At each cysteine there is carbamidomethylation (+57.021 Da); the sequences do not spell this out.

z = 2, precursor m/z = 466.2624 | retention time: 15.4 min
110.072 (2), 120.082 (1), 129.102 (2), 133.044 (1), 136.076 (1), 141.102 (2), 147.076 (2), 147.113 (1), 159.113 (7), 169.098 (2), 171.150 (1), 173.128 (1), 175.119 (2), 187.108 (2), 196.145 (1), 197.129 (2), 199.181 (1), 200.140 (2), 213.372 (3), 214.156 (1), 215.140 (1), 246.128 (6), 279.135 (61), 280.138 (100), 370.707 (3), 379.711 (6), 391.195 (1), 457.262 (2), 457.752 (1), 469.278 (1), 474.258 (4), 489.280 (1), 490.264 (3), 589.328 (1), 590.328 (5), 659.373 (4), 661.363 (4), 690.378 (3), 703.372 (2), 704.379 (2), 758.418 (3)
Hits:
1. QLTVVTDR (prob. 90%)
Modified residues: none
Chemical formula: C39H70N12O14
Calculated monoisotopic mass: 930.5134 Da
Explained intensity: 6%
Bond coverage: 5 of 7
Protein match: Alpha-mannosidase (man2b1, A0A8M2BH83)
Location: 772-779
Protein's organism: Danio rerio
Fragment ions:
* 175.119 = y1+
* 214.156 = a2+
* 391.195 = y3+
* 457.262 = precursor-H2O++
* 457.752 = precursor-NH3++
* 490.264 = y4+
* 589.328 = y5+
* 690.378 = y6+

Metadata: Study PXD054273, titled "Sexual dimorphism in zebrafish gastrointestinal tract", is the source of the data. Material from Danio rerio was analysed. Sample conditions: material: gastrointestinal tract. Digestion of the proteins employed trypsin. Fragmentation: HCD; instrument: Q Exactive HF.